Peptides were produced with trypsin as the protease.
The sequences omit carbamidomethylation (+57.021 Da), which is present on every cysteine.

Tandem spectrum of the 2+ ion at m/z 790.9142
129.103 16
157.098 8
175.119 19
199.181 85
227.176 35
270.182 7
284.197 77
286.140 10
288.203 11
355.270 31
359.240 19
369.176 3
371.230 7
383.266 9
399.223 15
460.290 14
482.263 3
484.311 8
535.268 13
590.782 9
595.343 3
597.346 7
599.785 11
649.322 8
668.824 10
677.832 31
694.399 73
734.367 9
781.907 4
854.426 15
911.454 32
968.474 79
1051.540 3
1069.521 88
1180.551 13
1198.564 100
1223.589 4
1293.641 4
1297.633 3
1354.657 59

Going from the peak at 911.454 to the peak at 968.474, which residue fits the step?
The two peaks differ by 57.020; this matches glycine (G), residue mass 57.021.

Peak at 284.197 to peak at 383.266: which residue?
The gap comes to 99.069. The residue that fits is valine (V), residue mass 99.068.

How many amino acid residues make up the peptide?
Its length is 15 residues.

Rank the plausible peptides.
IIGVETGGCPHTAIR
ID confidence: high, 99%
Lower-ranked matches: nothing close

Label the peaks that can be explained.
129.103 is int(GV-CO) | 157.098 is int(GV) | 175.119 is y1 | 199.181 is a2 | 227.176 is b2 | 270.182 is int(IGV) | 284.197 is b3 | 286.140 is int(GVE) | 288.203 is y2 | 355.270 is a4 | 359.240 is y3 | 383.266 is b4 | 399.223 is int(IGVE) | 460.290 is y4 | 535.268 is y10 2+ | 590.782 is y11-H2O 2+ | 595.343 is b6-H2O | 597.346 is y5 | 599.785 is y11 2+ | 649.322 is y12 2+ | 668.824 is y13-H2O 2+ | 677.832 is y13 2+ | 694.399 is y6 | 734.367 is y14 2+ | 781.907 is parent-H2O 2+ | 854.426 is y7 | 911.454 is y8 | 968.474 is y9 | 1069.521 is y10 | 1180.551 is y11-H2O | 1198.564 is y11 | 1297.633 is y12 | 1354.657 is y13